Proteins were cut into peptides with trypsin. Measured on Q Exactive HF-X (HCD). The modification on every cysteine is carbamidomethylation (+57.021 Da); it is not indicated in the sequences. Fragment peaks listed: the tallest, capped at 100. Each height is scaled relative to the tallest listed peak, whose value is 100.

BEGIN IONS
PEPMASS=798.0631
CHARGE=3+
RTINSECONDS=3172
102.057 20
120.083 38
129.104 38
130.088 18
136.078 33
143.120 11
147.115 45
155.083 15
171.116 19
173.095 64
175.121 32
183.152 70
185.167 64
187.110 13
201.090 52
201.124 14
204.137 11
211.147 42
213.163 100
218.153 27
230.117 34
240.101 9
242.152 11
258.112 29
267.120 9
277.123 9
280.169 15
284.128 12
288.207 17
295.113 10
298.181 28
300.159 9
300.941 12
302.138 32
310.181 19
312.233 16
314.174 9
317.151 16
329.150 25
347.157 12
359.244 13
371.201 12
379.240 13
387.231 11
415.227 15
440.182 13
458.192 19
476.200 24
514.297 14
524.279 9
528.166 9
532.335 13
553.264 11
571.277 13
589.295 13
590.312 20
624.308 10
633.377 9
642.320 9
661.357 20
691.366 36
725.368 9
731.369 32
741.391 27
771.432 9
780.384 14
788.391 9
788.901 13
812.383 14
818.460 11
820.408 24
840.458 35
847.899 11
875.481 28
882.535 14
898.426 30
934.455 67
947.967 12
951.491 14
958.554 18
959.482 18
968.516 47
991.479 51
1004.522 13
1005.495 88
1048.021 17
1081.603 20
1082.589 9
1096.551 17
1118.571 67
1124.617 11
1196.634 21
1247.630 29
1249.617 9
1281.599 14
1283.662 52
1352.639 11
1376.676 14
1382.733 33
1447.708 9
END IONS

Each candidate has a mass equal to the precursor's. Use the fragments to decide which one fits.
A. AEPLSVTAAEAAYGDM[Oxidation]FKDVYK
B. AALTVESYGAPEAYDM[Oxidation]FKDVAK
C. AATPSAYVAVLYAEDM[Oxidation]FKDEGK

(A)

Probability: 99%
Matched peaks:
147.12	y(1)
310.18	y(2)
524.28	y(4)
1281.60	y(10)
1352.64	y(11)
812.38	y(14)(2+)
847.90	y(15)(2+)
898.43	y(16)(2+)
947.97	y(17)(2+)
991.48	y(18)(2+)
1048.02	y(19)(2+)
1096.55	y(20)(2+)
731.37	y(20)(3+)
201.09	b(2)
840.46	b(9)
129.10	y(1)-H2O
130.09	y(1)-NH3
780.38	y(14)-CH4SO(2+)
959.48	y(18)-CH4SO(2+)
951.49	b(10)-H2O
173.10	a(2)
280.17	PLS-H2O internal
298.18	PLS internal
102.06	immonium E
120.08	immonium F
136.08	immonium Y
Probably co-isolated: SSTAELANETCAAIR (2+), giving y(1) 175.12, y(2) 288.21, y(3) 359.24, b(6) 589.30, y(5) 590.31, y(6) 691.37, y(7) 820.41, y(8) 934.46, y(9) 1005.50, y(10) 1118.57, y(11) 1247.63